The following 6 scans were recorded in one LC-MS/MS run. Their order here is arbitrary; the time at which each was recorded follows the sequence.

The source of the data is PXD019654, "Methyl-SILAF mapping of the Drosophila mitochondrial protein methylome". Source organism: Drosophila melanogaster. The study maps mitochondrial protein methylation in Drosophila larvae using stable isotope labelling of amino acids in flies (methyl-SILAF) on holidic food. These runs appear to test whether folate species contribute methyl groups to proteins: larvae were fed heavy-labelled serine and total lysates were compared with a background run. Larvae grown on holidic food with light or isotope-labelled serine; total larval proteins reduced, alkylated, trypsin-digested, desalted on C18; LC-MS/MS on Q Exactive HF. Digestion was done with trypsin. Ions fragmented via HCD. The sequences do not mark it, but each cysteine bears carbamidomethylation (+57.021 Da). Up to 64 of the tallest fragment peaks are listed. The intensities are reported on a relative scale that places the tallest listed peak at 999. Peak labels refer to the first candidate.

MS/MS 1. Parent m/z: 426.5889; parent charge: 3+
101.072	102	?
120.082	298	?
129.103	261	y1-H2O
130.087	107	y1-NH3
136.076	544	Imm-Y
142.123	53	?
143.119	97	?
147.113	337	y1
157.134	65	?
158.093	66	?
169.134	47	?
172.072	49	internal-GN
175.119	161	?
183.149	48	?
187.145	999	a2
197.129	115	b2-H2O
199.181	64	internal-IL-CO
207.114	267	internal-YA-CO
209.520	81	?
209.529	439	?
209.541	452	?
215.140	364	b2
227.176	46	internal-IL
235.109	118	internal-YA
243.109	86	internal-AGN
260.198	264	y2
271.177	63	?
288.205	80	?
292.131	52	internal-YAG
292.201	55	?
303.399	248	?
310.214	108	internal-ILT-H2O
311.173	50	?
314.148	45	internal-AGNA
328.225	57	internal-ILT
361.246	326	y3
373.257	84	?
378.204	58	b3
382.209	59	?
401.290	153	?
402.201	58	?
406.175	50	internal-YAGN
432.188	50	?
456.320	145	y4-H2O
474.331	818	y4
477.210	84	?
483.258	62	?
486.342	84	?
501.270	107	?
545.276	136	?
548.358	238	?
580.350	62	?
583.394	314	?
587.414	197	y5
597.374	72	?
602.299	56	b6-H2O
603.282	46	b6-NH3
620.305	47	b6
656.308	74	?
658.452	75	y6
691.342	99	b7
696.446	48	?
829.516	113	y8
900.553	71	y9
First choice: TIYAGNAILTLK 0.99
RT: 108.9 min

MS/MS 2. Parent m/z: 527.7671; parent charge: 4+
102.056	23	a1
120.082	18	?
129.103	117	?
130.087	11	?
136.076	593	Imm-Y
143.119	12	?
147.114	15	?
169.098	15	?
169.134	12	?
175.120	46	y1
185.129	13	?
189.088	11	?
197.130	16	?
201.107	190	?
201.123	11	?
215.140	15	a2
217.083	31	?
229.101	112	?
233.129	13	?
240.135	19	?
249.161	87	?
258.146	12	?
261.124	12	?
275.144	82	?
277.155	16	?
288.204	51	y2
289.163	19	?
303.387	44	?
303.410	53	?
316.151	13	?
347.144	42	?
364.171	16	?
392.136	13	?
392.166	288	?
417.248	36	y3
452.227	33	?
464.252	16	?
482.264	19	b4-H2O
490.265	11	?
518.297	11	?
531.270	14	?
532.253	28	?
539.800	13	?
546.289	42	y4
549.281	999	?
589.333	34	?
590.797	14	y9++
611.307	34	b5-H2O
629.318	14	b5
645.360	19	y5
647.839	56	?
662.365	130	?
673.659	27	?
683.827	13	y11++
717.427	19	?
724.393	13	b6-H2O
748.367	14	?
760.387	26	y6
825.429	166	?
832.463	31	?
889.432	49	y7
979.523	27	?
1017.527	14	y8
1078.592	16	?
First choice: ELKEELADYKEDVEELR 0.98
RT: 106.6 min

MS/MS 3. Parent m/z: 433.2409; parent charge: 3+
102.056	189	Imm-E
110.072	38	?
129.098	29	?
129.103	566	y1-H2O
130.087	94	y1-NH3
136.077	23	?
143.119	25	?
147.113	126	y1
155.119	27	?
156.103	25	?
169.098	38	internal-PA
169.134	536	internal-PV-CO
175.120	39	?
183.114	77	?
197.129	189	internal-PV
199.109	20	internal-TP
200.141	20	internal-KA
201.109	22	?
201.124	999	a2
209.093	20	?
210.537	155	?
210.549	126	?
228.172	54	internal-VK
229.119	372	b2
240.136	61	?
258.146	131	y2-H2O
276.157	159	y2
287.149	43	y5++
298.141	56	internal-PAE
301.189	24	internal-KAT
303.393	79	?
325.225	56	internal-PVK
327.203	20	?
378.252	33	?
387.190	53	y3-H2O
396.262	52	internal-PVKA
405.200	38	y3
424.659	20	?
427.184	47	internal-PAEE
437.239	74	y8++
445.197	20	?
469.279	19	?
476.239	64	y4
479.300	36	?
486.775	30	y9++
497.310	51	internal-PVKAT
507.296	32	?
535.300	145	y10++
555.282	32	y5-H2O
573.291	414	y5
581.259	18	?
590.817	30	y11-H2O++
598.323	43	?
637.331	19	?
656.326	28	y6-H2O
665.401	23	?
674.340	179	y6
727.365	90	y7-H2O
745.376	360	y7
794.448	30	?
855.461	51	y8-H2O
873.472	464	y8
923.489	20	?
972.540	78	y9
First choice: VEPVKATPAEEK 0.99
RT: 46.2 min

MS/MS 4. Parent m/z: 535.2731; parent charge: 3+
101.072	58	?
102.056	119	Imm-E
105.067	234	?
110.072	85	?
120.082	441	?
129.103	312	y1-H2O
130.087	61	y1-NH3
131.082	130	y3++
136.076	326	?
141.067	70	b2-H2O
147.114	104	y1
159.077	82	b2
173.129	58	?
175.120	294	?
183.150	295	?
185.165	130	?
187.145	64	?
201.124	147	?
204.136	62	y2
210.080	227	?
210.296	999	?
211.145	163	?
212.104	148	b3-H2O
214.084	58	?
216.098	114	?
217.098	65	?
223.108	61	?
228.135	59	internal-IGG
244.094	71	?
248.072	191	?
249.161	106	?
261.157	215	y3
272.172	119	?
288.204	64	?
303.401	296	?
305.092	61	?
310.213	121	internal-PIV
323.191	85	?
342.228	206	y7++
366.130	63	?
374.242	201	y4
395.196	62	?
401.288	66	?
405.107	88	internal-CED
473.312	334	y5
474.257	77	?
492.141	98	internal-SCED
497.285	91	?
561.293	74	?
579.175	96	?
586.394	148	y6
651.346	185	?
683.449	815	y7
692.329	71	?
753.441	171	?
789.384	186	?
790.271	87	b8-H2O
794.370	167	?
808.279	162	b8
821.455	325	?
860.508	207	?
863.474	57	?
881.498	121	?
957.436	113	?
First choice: GTASSCEDIPIVIGGK 0.99
RT: 97.5 min

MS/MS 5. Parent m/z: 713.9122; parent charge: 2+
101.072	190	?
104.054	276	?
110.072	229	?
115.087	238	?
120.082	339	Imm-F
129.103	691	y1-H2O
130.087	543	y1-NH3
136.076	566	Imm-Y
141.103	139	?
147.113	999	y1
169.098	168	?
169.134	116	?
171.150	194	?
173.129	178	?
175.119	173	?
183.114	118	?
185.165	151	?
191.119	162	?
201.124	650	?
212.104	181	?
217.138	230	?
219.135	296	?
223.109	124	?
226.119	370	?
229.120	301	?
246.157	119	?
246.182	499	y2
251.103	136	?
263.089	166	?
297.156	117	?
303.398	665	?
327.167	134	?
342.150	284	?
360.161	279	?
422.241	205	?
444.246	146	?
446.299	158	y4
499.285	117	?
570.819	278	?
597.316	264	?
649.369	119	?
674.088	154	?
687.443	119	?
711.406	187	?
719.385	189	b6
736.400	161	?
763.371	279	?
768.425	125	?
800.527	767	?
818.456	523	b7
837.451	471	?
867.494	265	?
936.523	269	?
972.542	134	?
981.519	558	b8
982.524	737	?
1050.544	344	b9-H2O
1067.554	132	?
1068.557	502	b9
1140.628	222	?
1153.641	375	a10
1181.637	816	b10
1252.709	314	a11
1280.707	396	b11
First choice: TRFVNTVYSLVK 0.99
RT: 105.8 min

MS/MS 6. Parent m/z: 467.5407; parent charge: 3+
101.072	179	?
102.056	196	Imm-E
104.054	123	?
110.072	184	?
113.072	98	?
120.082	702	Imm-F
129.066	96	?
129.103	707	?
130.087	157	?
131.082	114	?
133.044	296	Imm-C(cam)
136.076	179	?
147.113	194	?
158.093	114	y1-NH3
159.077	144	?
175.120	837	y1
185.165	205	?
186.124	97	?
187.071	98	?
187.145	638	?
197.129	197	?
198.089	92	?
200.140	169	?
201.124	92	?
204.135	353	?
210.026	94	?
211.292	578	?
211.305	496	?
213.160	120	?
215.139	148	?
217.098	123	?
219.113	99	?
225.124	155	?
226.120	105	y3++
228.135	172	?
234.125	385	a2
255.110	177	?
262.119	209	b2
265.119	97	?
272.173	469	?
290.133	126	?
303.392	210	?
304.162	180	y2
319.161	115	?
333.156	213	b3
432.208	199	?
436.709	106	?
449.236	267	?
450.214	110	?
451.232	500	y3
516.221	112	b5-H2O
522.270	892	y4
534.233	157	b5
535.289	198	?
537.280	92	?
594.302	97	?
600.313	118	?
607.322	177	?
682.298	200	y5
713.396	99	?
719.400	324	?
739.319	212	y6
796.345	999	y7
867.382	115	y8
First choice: NFANSAGGCAFER 0.99
RT: 76.1 min